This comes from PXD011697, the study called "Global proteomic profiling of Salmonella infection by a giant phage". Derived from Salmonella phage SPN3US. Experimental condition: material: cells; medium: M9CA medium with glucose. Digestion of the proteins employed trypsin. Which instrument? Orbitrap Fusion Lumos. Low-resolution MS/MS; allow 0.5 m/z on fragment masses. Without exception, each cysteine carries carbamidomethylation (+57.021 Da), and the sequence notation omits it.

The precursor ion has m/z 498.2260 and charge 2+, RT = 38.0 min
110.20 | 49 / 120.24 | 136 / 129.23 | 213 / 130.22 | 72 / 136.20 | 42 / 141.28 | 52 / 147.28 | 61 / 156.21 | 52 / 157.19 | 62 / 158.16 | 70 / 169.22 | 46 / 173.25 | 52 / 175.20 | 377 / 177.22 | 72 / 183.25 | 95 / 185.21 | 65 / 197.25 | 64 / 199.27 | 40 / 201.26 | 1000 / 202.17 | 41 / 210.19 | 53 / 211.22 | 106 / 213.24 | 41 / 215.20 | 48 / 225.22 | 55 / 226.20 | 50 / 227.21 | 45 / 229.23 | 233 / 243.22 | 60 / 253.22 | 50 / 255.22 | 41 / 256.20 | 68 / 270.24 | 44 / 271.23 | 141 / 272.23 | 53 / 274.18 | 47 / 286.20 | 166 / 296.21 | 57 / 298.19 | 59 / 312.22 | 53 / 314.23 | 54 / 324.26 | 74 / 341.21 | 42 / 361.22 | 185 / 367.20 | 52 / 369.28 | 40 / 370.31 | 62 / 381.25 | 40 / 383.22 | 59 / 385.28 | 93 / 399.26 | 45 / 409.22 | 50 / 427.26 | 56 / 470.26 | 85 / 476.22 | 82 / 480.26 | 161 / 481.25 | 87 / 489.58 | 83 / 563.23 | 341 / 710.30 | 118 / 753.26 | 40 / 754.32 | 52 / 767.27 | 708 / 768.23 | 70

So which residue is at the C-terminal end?
R (arginine).

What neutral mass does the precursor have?
The calculation (m/z − 1.00728) × 2 returns 994.437 Da.

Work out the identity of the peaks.
175.20 y1, 361.22 y3, 476.22 y4, 563.23 y5, 710.30 y6, 767.27 y7, 229.23 b2, 286.20 b3, 157.19 y1-H2O, 158.16 y1-NH3, 211.22 b2-H2O, 201.26 a2, 489.58 p-H2O^2, 120.24 imm(F), 768.23 y7 M+1

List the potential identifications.
* DLGFSDADR | 99%

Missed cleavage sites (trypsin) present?
None.

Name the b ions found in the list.
b2 and b3.

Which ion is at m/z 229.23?
The ion at m/z 229.23 is b2, corresponding to the first 2 residues (DL), charge 1+.